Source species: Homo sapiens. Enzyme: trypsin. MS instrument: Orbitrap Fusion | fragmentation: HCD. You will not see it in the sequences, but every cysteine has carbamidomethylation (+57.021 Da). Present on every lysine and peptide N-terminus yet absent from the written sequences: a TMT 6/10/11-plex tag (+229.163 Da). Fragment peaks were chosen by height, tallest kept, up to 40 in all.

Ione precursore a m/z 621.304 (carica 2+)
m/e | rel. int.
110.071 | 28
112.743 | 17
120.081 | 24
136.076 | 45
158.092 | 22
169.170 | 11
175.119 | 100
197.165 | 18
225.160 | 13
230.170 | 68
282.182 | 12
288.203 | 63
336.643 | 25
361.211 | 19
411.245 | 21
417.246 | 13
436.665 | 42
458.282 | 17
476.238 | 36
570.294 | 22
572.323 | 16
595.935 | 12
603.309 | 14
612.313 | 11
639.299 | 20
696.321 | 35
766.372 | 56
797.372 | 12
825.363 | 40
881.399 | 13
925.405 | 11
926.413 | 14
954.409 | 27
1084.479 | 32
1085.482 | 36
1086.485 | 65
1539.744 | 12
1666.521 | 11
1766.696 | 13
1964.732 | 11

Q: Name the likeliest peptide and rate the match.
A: MDYGEELR (confidence 99%)

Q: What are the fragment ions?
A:
- y1, 175.119
- y2, 288.203
- y3, 417.246
- y5, 603.309
- y6, 766.372
- y7, 881.399
- b1, 361.211
- b2, 476.238
- b3, 639.299
- b4, 696.321
- b5, 825.363
- b6, 954.409
- y1-NH3, 158.092
- a5, 797.372
- a6, 926.413
- immonium Y, 136.076
- tag ion, 230.170

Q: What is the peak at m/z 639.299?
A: That peak, m/z 639.299, is b3: the first 3 residues (MDY), charge 1+.

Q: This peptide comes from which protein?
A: Synaptotagmin-11 (SYT11, Q9BT88), residues 126 to 133.